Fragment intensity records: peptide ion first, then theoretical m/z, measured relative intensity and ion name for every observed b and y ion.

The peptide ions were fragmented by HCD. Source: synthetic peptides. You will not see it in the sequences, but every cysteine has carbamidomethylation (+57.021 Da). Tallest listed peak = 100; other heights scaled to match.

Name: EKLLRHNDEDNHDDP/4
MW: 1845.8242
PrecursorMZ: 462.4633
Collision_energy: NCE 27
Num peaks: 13
116.071 57 y(1)
231.098 6 y(2)
258.145 3 b(2)
336.186 3 b(8)+++
371.229 5 b(3)
389.240 8 b(6)++
503.775 9 b(8)++
539.585 8 b(13)+++
577.928 100 b(14)+++
625.810 6 b(10)++
682.831 8 b(11)++
712.253 4 y(6)
841.296 5 y(7)

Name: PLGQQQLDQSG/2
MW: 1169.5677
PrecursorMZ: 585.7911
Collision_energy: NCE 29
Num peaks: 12
163.071 90 y(2)
211.144 17 b(2)
268.166 10 b(3)
291.130 18 y(3)
396.224 49 b(4)
406.157 14 y(4)
519.241 6 y(5)
524.283 51 b(5)
652.341 100 b(6)
765.425 66 b(7)
880.452 71 b(8)
1008.511 28 b(9)

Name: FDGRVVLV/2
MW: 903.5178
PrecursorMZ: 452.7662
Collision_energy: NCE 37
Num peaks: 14
118.086 50 y(1)
231.170 30 y(2)
238.616 8 b(4)++
263.103 13 b(2)
288.150 6 b(5)++
320.124 2 b(3)
337.685 1 b(6)++
476.225 100 b(4)
575.294 84 b(5)
585.408 2 y(5)
642.430 72 y(6)
674.362 95 b(6)
757.457 71 y(7)
787.446 15 b(7)

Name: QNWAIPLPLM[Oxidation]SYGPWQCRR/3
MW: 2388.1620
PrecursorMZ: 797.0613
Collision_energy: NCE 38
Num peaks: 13
175.119 58 y(1)
243.109 84 b(2)
246.129 4 y(3)++
429.188 48 b(3)
500.225 22 b(4)
561.767 13 y(8)++
605.283 17 y(9)++
735.342 5 y(11)++
783.869 25 y(12)++
840.411 6 y(13)++
888.937 100 y(14)++
945.479 14 y(15)++
980.998 12 y(16)++